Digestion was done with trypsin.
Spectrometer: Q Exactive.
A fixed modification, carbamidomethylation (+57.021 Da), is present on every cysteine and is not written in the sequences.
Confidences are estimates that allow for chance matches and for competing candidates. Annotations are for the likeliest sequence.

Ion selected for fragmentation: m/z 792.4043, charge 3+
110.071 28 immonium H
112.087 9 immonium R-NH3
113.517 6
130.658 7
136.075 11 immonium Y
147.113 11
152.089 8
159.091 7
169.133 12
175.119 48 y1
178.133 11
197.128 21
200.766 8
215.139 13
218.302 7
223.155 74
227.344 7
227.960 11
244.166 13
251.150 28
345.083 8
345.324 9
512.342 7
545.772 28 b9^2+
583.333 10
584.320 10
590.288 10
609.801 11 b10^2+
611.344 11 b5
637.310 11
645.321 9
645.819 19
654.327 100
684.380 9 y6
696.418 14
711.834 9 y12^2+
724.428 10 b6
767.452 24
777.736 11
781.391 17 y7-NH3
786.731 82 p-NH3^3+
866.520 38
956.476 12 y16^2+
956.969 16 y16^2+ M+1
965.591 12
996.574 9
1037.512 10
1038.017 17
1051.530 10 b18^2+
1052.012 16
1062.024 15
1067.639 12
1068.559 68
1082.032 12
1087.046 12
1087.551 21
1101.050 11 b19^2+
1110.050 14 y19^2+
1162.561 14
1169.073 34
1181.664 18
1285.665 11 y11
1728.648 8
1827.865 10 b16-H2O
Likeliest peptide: RGHLFLQTDQPVYNPGQQVR with a sodium ion in place of a proton (+21.982 Da) (unlocalised)
Confidence: strong